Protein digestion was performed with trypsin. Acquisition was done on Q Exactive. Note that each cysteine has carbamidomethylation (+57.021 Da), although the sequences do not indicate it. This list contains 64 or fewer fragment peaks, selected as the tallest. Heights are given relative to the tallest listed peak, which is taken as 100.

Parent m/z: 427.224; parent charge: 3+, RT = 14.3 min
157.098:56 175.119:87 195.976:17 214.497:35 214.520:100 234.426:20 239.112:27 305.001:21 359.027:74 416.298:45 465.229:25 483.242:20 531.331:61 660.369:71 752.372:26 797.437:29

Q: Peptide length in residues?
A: Its length is 10 residues.

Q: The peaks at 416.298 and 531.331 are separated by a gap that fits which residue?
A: The separation is 115.033, consistent with aspartate (D) at residue mass 115.027.

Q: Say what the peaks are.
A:
175.119  y1+
416.298  y3+
531.331  y4+
660.369  y5+
797.437  y6+
239.112  b2+
483.242  b4+
465.229  b4-H2O+

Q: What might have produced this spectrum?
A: HTMLHEDLKR [99%]

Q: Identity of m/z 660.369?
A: m/z 660.369 is y5+: the last 5 residues (EDLKR), charge 1+.

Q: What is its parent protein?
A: Citrate synthase 1 (gltA2, P9WPD5), residues 113 to 122.